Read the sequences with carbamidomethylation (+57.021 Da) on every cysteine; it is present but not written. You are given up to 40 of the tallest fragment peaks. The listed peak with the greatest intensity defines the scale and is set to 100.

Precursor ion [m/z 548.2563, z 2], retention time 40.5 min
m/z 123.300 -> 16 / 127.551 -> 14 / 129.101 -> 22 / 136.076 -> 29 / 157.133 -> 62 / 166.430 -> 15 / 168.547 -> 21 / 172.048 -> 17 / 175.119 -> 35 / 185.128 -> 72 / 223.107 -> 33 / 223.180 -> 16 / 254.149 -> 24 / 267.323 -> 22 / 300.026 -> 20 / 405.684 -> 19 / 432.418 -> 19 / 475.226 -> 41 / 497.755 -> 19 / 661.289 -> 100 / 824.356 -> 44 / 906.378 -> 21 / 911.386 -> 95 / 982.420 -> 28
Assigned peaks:
136.076: Y immonium
157.133: a2
175.119: y1
185.128: b2
254.149: b3-H2O
475.226: y4
661.289: y6
824.356: y7
911.386: y8
982.420: y9
Sequence: IASYGEGNER
ID confidence: 0.99
Elemental formula: C45H70N14O18 | Calculated mass: 1094.4993 Da | Precursor mass error: -1.1 ppm | Matched intensity: 66% | Stretches of unproven order: G5-E6, G7-E9

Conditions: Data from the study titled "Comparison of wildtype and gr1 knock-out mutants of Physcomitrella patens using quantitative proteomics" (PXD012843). The sample was sourced from Physcomitrium patens. The sample: material: protonema; treatment: low light; mixed genotypes: wild type background (plastid roGFP2 sensor line) and gr1 knockout. The proteins were cleaved with trypsin. Instrument: Q Exactive; fragmentation: HCD.